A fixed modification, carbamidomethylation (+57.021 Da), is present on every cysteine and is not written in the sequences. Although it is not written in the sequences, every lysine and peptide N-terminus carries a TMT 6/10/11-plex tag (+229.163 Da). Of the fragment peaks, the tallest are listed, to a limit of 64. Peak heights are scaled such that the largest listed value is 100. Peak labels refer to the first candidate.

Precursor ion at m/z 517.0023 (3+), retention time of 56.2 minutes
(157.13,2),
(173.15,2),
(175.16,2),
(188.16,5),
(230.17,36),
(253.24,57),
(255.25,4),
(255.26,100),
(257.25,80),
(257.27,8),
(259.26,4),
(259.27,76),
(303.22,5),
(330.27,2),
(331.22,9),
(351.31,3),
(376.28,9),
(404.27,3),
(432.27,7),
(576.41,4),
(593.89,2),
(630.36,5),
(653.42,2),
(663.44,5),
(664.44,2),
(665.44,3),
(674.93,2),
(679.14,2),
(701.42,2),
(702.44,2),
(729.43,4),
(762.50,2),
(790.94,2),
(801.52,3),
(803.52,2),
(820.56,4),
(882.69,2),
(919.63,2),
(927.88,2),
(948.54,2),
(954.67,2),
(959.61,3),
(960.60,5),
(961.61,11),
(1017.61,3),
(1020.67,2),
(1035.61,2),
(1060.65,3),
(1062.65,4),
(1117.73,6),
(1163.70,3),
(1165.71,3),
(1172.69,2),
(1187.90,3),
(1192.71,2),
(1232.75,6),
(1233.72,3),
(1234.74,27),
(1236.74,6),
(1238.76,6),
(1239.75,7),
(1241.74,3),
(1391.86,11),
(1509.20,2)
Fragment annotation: 230.17 (whole tag) | 376.28 (y1) | 331.22 (b1) | 432.27 (b2) | 1117.73 (y6) | 303.22 (a1) | 630.36 (b4) | 729.43 (b5) | 820.56 (y3) | 404.27 (a2) | 1020.67 (y5) | 919.63 (y4)
ID: TTPTVSKK (90%)
Elemental formula: C61[13C]12H128N13[15N]3O19
Theoretical neutral mass: 1547.9855 Da
Mass error: -0.3 ppm
Bonds covered: 6 of 7
Source protein: Histone H1/5 (MGAL_10B007301, A0A8B6ETA9)
Measured neutral mass: 1547.985 Da
Residues whose order the peaks leave open: S6-K7

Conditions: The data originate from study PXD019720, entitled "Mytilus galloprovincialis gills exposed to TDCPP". Sample from Mytilus galloprovincialis. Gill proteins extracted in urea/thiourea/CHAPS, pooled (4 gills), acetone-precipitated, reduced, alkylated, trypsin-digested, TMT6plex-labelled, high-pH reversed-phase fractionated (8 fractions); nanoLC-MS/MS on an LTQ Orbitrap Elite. Sample details: run type: fraction series; material: gills; mixed conditions: control, solvent control (acetone) and TDCPP 10 µg/L at 7 and 28 days; extract: high pH reversed-phase peptide fraction; fraction: fraction 7. Protein cleavage by trypsin. The instrument used was LTQ Orbitrap Elite.